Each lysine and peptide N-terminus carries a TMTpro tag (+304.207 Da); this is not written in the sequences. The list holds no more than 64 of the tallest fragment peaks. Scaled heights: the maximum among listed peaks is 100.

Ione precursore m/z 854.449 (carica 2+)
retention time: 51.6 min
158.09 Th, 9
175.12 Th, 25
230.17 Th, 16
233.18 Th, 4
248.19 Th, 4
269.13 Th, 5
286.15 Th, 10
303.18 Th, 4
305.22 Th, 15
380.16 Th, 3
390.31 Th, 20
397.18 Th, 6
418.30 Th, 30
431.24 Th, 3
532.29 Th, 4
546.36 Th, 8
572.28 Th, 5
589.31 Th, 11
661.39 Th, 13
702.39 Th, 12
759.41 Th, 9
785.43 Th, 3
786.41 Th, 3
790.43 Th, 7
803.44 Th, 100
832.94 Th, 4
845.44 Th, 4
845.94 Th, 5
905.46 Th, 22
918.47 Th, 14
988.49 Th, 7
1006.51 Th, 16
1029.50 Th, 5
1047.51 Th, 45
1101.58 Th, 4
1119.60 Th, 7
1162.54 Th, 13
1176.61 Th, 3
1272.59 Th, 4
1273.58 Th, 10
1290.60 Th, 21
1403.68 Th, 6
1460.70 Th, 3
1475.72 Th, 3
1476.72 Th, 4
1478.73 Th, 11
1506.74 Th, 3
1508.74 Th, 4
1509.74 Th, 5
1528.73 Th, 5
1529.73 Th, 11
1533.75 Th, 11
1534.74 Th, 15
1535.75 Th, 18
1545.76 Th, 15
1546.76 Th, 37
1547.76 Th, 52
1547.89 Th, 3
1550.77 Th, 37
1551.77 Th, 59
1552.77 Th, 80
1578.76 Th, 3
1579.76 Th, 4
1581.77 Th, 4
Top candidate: IQDEDTIGTQQR
Confidence: almost certain, 99%
Not ruled out: none
Formula: C64[13C]7H119N19[15N]2O27 | Share of listed intensity explained: 51% | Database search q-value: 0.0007 | From protein: R3H domain containing 1 (R3hdm1, E9Q9Q2) | Measured neutral mass: 1706.883 Da
What each peak is:
y1: 175.12
y2: 303.18
y3: 431.24
y4: 532.29
y5: 589.31
y6: 702.39
y7: 803.44
y8: 918.47
y9: 1047.51
y10: 1162.54
y11: 1290.60
b1: 418.30
b2: 546.36
b3: 661.39
b4: 790.43
b5: 905.46
b6: 1006.51
b7: 1119.60
b8: 1176.61
y1-NH3: 158.09
y2-NH3: 286.15
y5-NH3: 572.28
y7-H2O: 785.43
y7-NH3: 786.41
y9-H2O: 1029.50
y11-H2O: 1272.59
y11-NH3: 1273.58
b6-H2O: 988.49
b7-H2O: 1101.58
a1: 390.31
precursor-H2O^2+: 845.44
precursor-NH3^2+: 845.94
tag ion: 305.22

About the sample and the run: Source species: Mus musculus. The study examines how protein solubility in mouse cerebellum changes with age, profiling soluble and insoluble (insolubilome) tissue fractions. Samples were pooled in one 18-plex TMT set, and each run is one basic pH reverse phase fraction of that pooled mix. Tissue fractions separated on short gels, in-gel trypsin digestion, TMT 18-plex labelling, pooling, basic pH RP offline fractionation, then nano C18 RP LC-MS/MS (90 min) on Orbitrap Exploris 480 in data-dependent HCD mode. Sample conditions: run type: fraction series; material: cerebellum; fraction: 30. Peptides were generated by digestion with trypsin. Recorded with HCD fragmentation (instrument: Orbitrap Exploris 480).